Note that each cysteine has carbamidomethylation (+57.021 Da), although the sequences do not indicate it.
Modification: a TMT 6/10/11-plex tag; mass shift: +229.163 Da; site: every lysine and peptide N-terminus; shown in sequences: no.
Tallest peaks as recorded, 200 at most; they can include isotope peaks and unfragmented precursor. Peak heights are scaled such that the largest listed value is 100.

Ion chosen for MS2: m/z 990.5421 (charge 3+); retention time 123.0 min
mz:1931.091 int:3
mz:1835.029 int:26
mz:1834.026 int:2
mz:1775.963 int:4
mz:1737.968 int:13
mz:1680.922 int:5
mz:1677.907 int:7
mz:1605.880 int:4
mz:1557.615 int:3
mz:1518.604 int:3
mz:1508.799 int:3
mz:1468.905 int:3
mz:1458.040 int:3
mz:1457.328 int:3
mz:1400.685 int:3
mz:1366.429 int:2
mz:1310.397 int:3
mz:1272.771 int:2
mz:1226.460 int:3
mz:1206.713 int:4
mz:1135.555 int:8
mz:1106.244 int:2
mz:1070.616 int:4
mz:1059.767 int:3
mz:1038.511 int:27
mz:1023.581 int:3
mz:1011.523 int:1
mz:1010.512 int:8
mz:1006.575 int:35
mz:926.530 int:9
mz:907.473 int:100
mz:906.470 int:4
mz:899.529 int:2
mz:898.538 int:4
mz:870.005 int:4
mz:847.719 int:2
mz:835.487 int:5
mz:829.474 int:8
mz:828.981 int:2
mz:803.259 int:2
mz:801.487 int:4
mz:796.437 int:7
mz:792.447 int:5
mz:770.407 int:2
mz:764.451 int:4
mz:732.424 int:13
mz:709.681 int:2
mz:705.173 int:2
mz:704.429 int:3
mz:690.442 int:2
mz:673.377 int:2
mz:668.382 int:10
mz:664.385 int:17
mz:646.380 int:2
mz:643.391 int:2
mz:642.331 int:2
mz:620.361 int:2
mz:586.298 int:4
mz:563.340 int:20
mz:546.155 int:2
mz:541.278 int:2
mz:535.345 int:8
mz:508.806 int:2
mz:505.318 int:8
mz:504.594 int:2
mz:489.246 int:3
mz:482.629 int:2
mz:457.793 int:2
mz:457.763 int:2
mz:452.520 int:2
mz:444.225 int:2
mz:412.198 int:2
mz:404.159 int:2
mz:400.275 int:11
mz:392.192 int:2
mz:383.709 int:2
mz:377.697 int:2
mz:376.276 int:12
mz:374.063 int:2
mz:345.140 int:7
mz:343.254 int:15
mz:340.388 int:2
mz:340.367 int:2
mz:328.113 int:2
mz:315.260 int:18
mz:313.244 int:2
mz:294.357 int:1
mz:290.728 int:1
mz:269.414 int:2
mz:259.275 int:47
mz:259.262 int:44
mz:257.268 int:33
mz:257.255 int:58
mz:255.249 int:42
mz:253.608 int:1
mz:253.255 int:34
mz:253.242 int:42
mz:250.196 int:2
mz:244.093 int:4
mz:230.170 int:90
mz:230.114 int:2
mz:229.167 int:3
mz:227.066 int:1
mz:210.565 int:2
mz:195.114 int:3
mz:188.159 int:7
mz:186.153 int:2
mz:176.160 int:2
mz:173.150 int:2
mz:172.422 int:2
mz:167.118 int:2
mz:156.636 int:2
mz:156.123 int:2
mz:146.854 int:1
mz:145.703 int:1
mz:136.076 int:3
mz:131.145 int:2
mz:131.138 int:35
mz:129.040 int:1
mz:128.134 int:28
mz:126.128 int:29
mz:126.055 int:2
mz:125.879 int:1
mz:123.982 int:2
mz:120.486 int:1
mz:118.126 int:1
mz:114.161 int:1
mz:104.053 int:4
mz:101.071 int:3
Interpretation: IGYTQDMPPPGGYKPIQYEK
Match confidence: 99%
Calculated mass: 2968.5977 Da | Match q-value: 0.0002 | Protein match: NADH dehydrogenase [ubiquinone] 1 alpha subcomplex subunit 13 (MGAL_10B012297, A0A8B6CUD5) | Position in protein: 4-23 | Species: Mytilus galloprovincialis | Precursor neutral mass: 2968.604 Da | Residues whose order the peaks leave open: P9-K14, P15-I16
Explained peaks: Imm-Q at 101.07, Imm-M at 104.05, tag reporter at 126.13, tag reporter at 128.13, tag reporter at 131.14, tag reporter at 131.15, Imm-Y at 136.08, whole tag at 230.17, a1 at 315.26, b1 at 343.25, int(TQD) at 345.14, y1 at 376.28, b2 at 400.28, y2 at 505.32, a3 at 535.35, b3 at 563.34, b4-H2O at 646.38, b4 at 664.39, y3 at 668.38, int(PGGYK) at 732.42, a5 at 764.45, b5 at 792.45, y4 at 796.44, int(PPGGYK) at 829.47, b6 at 907.47, y6 at 1006.58, a7 at 1010.51, a7 iso1 at 1011.52, b7 at 1038.51, b8 at 1135.56, y12 at 1835.03

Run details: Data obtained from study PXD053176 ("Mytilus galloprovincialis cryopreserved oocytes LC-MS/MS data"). Sample source (organism): Mytilus galloprovincialis. Sample conditions: material: oocytes; multiplexed conditions: seawater control, DMSO 1.5 M, ethylene glycol 1.5 M, each cryoprotectant with flash freezing or monitored slow freezing; fraction: 6. The digestion used trypsin. Data acquired on LTQ Orbitrap Elite.